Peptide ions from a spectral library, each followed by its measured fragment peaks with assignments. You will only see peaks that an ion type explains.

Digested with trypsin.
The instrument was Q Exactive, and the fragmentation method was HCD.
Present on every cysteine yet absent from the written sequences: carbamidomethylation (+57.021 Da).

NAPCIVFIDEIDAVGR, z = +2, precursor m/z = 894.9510
[
158.092 15.81 (a2)
175.119 4.14 (y1)
186.087 8.77 (b2)
230.096 10.73 (internal PC-CO)
232.141 16.32 (y2)
246.127 1.41 (internal CI-CO)
258.091 56.59 (internal PC)
274.123 2.18 (internal CI)
283.140 7.60 (b3)
331.208 4.73 (y3)
371.175 59.23 (internal PCI)
373.189 2.22 (internal CIV)
402.246 13.92 (y4)
426.142 4.70 (b4-NH3)
443.168 4.01 (b4)
470.243 35.91 (internal PCIV)
517.273 9.11 (y5)
528.260 3.53 (a5)
539.224 4.56 (b5-NH3)
556.255 7.22 (b5)
617.312 15.62 (internal PCIVF)
627.328 3.04 (a6)
630.358 8.97 (y6)
638.295 3.70 (b6-NH3)
655.324 8.70 (b6)
730.394 8.76 (internal PCIVFI)
759.399 18.12 (y7)
793.402 3.38 (y14-H2O 2+)
802.410 75.88 (y14 2+)
837.926 2.65 (y15 2+)
838.426 3.56 (y15 2+ isotope)
874.426 46.04 (y8)
915.470 2.25 (b8)
987.510 43.90 (y9)
1134.579 100.00 (y10)
1233.647 65.23 (y11)
1346.729 25.61 (y12)
1506.763 10.08 (y13)
1603.821 17.31 (y14)
]
Confidence in the match: 98%

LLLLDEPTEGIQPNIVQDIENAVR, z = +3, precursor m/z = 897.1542
[
199.180 18.87 (a2)
212.103 45.90 (internal PN)
227.175 38.11 (b2)
228.134 10.39 (internal NI)
274.188 7.52 (y2)
325.187 31.05 (internal PNI)
340.259 28.49 (b3)
341.218 4.80 (internal IVQ)
342.202 6.59 (internal LLD)
345.224 6.24 (y3)
358.160 5.54 (internal LDE)
385.171 6.83 (internal PTEG)
424.255 10.55 (internal PNIV)
453.342 6.43 (b4)
459.268 17.96 (y4)
463.738 7.81 (y8-H2O 2+)
471.246 11.79 (internal LLDE)
498.256 8.41 (internal PTEGI)
568.370 8.25 (b5)
588.310 24.35 (y5)
626.314 26.61 (internal PTEGIQ)
667.341 6.62 (internal PNIVQD)
675.856 7.93 (y12-NH3 2+)
684.368 62.11 (y12 2+)
697.414 19.42 (b6)
701.394 23.86 (y6)
739.392 16.93 (y13-H2O 2+)
748.391 4.93 (y13 2+)
816.421 51.46 (y7)
895.517 4.95 (b8)
926.465 5.25 (y8-H2O)
927.456 12.89 (y8-NH3)
944.479 90.43 (y8)
997.023 10.61 (y18 2+)
1024.559 10.55 (b9)
1043.548 85.64 (y9)
1063.567 4.64 (b10-H2O)
1081.578 37.26 (b10)
1156.633 17.33 (y10)
1176.649 4.91 (b11-H2O)
1194.664 19.96 (b11)
1270.680 9.84 (y11)
1304.703 5.96 (b12-H2O)
1322.723 31.42 (b12)
1350.705 10.08 (y12-NH3)
1367.728 100.00 (y12)
1478.755 4.72 (y13-NH3)
1495.795 6.40 (y13)
]
Confidence in the match: 99%